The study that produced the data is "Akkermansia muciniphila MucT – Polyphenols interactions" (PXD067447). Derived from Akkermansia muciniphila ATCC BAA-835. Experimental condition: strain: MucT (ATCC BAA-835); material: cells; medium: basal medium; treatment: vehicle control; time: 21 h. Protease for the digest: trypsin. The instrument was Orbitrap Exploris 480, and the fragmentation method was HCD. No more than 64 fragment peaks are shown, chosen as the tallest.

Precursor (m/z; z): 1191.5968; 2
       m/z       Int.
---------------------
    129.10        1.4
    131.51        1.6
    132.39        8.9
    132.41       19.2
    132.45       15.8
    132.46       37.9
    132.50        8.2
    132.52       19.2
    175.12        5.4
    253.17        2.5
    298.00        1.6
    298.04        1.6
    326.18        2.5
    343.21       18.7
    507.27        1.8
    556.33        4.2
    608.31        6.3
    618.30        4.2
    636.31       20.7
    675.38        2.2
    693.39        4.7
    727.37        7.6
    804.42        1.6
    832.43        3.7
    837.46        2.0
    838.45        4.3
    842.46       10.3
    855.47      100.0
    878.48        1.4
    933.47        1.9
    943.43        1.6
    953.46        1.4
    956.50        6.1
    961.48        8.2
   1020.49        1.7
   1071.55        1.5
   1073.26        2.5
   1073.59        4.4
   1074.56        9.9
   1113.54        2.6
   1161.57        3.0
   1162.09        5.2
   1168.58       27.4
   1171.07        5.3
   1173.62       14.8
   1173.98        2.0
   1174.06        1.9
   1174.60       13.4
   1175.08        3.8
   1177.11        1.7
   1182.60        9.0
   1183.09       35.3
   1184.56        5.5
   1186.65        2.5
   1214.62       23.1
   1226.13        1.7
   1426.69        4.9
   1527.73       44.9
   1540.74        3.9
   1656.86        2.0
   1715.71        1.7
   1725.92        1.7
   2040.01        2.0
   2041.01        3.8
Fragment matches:
y1 +R 175.12
y3 +PA 343.21
y7 727.37
y8 +K 855.47
y11 +LMD 1214.62
y13 +PD 1426.69
y14 +N 1540.74
b7 842.46
b8 +N 956.50
b10 +PD 1168.58
b13 +LMD 1527.73
b18++ 1020.49
y8-H2O 837.46
y8-NH3 838.45
y9-NH3 953.46
b2-NH3 253.17
parent-NH3++ 1183.09
Best hit: LRLAQMENPDLMDKPSAEPAR - fairly confident, 90%
Modified residues: none; Calculated monoisotopic mass: 2381.1831 Da; Cleavages seen: 7 of 20; Source protein: Sel1 domain protein repeat-containing protein (Amuc_2163, B2UPU2); Location: 441-461